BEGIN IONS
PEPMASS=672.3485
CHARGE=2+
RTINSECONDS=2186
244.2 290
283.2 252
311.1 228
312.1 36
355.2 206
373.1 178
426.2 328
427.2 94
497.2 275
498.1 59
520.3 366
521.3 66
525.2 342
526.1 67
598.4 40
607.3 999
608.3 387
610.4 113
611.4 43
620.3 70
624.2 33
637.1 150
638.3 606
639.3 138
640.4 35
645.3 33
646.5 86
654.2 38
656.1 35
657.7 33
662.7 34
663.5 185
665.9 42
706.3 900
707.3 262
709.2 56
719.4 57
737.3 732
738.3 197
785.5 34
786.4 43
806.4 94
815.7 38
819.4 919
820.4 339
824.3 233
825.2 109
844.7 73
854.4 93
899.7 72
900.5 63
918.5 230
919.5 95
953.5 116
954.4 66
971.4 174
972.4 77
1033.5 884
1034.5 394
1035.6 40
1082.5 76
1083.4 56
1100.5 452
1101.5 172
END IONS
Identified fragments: 244.2 is y2, 373.1 is y3, 520.3 is y4, 607.3 is y5, 706.3 is y6, 819.4 is y7, 918.5 is y8, 1033.5 is y9, 311.1 is b2, 426.2 is b3, 525.2 is b4, 638.3 is b5, 737.3 is b6, 824.3 is b7, 971.4 is b8, 1100.5 is b9, 355.2 is y3-H2O, 620.3 is b5-H2O, 719.4 is b6-H2O, 806.4 is b7-H2O, 953.5 is b8-H2O, 1082.5 is b9-H2O, 283.2 is a2, 497.2 is a4, 663.5 is parent-H2O++, 427.2 is b3 13C, 521.3 is y4 13C, 526.1 is b4 13C, 608.3 is y5 13C, 639.3 is b5 13C, 707.3 is y6 13C, 738.3 is b6 13C, 820.4 is y7 13C, 825.2 is b7 13C, 919.5 is y8 13C, 972.4 is b8 13C, 1034.5 is y9 13C, 1083.4 is b9-H2O 13C, 1101.5 is b9 13C
ID: YFDVLVSFEPK (0.99)
Modified residues: none
Molecular formula: C66H94N12O18
Mass error: +1.1 ppm
Bonds covered: 8 of 10
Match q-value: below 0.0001
Precursor neutral mass: 1342.682 Da
Order not shown by the fragments: Y1-F2, P10-K11

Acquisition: The sample under study is from Eubacterium limosum. Conditions of this sample: strain: ATCC 8486; genome: CP019962.1; material: cells; treatment: gamma-butyrobetaine as growth substrate; dose: 50 mM; medium: defined anaerobic low salt medium. Peptides were produced with trypsin as the protease. Data acquired on Orbitrap Fusion. The fragment scans are low resolution (about ±0.5 m/z).